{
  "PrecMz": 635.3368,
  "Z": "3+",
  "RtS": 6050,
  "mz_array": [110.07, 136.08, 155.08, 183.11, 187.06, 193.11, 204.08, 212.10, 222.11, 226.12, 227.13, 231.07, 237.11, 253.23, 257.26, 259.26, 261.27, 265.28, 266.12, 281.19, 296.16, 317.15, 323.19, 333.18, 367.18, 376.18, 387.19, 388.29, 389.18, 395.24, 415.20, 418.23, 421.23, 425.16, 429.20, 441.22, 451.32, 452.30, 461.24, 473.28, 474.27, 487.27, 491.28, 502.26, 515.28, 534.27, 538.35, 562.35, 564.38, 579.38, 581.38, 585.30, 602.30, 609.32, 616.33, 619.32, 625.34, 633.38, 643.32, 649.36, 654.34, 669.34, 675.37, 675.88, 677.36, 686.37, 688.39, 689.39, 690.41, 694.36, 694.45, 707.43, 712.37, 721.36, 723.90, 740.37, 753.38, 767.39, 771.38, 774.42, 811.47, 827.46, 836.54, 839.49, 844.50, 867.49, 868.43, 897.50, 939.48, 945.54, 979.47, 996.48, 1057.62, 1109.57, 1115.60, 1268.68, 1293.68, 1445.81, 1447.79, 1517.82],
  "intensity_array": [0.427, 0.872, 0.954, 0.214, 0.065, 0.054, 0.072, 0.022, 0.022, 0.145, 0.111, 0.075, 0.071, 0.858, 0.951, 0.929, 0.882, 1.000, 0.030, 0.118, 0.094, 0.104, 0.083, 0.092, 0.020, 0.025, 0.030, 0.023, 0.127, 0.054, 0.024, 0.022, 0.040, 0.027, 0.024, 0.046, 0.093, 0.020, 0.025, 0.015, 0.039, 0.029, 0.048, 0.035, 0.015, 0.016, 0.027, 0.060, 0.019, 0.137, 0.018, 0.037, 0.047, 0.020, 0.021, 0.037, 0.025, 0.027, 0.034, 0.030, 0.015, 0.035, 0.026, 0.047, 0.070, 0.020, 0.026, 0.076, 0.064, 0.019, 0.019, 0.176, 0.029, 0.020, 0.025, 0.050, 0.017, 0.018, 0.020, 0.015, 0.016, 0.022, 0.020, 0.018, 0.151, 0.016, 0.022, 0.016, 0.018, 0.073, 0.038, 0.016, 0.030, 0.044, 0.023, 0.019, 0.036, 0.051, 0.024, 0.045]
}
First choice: (+42.01)-ALC(+57.02)APGAYLTHQQK(+304.21)
Probability: 0.99
Modified residues: acetylation on the N-terminus, carbamidomethylation on C3 and a TMTpro tag on K14 | Theoretical neutral mass: 1902.9947 Da | Precursor mass error: -3.2 ppm | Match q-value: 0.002 | Measured neutral mass: 1902.989 Da
Fragment annotation: y1 (451.32); y2 (579.38); y3 (707.43); y4 (844.50); y5 (945.54); y5(2+) (473.28); y9(2+) (675.37); y10(2+) (723.90); y11 (1517.82); y2-NH3 (562.35); y3-NH3 (690.41); y4-NH3 (827.46); immonium H (110.07); immonium Y (136.08)

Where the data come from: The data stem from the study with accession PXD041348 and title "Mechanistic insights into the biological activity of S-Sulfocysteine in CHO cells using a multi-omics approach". In terms of species, the sample is from Cricetulus griseus. Recorded for this sample: run type: fraction series; strain: CHO-K1 GS; material: cells; extract: tryptic peptides, high pH reversed-phase fraction; fraction: fraction 3. The protease here was trypsin. Acquisition was done on timsTOF Pro.